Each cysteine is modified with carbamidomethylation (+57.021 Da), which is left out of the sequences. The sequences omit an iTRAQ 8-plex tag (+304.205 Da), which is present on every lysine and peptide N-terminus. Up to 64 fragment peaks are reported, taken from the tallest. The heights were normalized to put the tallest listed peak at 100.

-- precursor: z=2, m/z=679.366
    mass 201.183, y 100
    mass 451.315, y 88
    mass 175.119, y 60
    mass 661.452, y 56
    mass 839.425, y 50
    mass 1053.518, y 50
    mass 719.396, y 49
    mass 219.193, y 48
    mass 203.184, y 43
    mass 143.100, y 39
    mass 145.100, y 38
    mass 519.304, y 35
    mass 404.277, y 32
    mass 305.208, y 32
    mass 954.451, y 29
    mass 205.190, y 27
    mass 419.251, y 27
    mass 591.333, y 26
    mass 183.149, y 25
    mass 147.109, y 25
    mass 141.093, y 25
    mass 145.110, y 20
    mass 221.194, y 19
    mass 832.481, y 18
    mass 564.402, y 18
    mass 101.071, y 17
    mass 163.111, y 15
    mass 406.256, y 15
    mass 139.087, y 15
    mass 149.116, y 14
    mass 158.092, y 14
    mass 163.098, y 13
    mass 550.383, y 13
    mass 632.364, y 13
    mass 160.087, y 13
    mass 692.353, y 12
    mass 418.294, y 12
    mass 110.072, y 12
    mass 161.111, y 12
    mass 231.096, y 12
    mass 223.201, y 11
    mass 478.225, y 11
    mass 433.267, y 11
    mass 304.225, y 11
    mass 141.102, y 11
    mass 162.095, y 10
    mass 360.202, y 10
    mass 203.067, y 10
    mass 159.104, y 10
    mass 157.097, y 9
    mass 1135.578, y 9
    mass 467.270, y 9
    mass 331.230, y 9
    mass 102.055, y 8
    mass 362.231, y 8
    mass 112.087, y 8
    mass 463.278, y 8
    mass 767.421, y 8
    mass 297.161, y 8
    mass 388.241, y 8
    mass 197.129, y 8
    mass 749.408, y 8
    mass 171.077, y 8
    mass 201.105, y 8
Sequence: VDFTLSSER (99%)
Elemental formula: C52[13C]7H96N15[15N]O20
Calculated mass: 1356.7192 Da
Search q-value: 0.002
Order not shown by the fragments: S6-E8
Fragment assignments:
- 102.06: imm(E)
- 112.09: imm(R-NH3)
- 158.09: y1-NH3
- 175.12: y1
- 404.28: b1
- 478.23: y4
- 519.30: b2
- 692.35: y6
- 749.41: b4-H2O
- 767.42: b4
- 839.43: y7
- 954.45: y8

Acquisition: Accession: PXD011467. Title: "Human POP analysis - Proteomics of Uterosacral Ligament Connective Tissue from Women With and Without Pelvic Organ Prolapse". Sample: Homo sapiens. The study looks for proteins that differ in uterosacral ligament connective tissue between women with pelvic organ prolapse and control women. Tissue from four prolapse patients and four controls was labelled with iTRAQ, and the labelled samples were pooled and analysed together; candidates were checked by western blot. The sample: material: uterosacral ligament connective tissue. Cleaved with trypsin. Spectra from Q Exactive.